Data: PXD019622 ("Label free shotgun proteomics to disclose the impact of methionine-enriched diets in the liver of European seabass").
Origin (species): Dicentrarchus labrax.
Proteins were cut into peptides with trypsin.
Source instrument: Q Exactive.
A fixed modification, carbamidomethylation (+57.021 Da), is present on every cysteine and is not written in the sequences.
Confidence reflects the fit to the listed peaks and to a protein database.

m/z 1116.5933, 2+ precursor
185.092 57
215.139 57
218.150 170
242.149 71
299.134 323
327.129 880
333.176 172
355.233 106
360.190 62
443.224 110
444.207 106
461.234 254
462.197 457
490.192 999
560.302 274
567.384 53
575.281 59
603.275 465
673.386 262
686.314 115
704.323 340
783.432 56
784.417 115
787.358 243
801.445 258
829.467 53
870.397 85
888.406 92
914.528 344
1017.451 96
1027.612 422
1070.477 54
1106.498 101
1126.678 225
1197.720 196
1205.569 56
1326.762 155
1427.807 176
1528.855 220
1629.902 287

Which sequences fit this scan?
[Gln->pyro-Glu]-QSGAYLTTTEAVLLQLVQDAK
Probability correct: 99%

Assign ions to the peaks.
215.139 → int(LT)
218.150 → y2
242.149 → int(LQ)
299.134 → a4
327.129 → b4
333.176 → y3
355.233 → int(LLQ)
443.224 → y4-18
444.207 → y4-17
461.234 → y4
462.197 → a5
490.192 → b5
560.302 → y5
575.281 → a6
603.275 → b6
673.386 → y6
686.314 → b7-18
704.323 → b7
783.432 → y7-18
784.417 → y7-17
787.358 → b8-18
801.445 → y7
888.406 → b9-18
914.528 → y8
1017.451 → b10-18
1027.612 → y9
1106.498 → b11
1126.678 → y10
1197.720 → y11
1205.569 → b12
1326.762 → y12
1427.807 → y13
1528.855 → y14
1629.902 → y15

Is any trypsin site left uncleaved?
None.